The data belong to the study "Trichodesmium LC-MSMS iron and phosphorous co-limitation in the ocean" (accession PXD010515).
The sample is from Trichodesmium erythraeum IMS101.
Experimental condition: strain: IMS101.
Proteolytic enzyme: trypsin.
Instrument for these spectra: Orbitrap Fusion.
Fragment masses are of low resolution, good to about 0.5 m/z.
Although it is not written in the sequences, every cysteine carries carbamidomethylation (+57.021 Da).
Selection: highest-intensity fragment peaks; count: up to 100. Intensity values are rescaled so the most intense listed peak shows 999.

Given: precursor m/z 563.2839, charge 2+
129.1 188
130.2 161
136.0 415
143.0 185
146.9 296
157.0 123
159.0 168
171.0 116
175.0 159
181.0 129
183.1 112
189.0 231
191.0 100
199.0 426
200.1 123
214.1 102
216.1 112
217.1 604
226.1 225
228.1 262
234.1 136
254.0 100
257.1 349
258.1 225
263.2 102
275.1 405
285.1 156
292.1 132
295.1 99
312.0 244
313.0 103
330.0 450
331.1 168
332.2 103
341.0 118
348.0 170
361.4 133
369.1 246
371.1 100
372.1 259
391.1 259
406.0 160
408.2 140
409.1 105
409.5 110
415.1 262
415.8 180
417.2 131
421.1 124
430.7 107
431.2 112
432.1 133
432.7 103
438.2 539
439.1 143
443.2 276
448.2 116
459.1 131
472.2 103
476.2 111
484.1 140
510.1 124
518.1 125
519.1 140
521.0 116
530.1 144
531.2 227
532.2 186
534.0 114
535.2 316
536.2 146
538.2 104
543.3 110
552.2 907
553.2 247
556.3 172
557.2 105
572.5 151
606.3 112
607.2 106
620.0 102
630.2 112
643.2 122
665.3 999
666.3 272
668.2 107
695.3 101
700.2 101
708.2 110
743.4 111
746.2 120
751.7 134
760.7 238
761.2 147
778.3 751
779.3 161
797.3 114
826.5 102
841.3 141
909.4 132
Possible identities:
#1 ESMIINYQK, probability 99%
Elemental formula: C49H80N12O16S
Mass error: -0.3 ppm
Explained intensity: 42%
Bond coverage: 6 of 8
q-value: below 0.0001
Protein: Uncharacterized protein (Tery_3109, Q10ZT2)
Protein positions: 50-58
Neutral mass: 1124.553 Da
Labelled peaks:
136.0 Imm-Y
189.0 a2
199.0 b2-18
217.1 b2
257.1 y2-18
275.1 y2
330.0 b3-18
348.0 b3
421.1 y3-17
438.2 y3
439.1 y3 13C
443.2 b4-18
535.2 y4-17
536.2 y4-17 13C
552.2 y4
553.2 y4 13C
665.3 y5
666.3 y5 13C
778.3 y6
779.3 y6 13C
909.4 y7